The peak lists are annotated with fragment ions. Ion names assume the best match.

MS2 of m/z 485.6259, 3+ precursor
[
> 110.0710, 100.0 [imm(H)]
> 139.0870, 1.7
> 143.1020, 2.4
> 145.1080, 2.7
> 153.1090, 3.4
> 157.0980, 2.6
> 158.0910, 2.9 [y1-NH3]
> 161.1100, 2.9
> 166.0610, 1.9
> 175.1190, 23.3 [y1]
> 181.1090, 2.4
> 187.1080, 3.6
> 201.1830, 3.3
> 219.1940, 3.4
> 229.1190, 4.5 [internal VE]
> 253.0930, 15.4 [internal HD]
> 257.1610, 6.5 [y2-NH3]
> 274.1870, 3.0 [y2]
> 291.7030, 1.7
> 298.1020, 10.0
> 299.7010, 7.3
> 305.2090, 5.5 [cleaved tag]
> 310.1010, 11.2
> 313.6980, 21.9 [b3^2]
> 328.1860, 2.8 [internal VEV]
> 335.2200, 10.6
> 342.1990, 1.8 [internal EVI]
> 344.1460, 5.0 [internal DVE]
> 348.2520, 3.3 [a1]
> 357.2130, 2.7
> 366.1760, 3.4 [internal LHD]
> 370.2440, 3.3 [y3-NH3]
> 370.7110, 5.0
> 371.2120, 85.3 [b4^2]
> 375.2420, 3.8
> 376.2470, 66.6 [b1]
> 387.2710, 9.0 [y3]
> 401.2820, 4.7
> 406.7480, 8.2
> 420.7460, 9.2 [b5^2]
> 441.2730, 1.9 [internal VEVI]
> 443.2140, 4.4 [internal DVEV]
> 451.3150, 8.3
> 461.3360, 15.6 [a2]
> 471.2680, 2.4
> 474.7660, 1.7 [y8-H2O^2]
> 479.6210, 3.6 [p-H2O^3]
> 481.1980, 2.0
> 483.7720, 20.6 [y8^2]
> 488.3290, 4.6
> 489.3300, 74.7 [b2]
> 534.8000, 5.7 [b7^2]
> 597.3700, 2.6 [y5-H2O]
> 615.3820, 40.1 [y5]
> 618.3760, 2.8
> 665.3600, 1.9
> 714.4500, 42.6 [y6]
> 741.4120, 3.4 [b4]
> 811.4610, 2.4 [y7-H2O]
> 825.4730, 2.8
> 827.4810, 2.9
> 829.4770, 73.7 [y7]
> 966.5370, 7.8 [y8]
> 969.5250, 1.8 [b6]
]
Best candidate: (+304.21)-ALHDVEVIVR, 99%
Modifications: an iTRAQ 8-plex tag on the N-terminus
Precursor error: -0.1 ppm
Share of listed intensity explained: 85%
Cleavages seen: 9 of 9
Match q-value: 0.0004
Protein: PDZ domain-containing protein (PTTT1_LOCUS23569, A0A8J9X508)
Organism: Phaeodactylum tricornutum
Stretches of unproven order: none

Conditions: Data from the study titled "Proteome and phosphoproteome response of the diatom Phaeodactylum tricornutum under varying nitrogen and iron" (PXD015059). The sample was obtained from Phaeodactylum tricornutum. Recorded for this sample: material: cells. The sample was digested using trypsin. Instrument: LTQ Orbitrap Velos.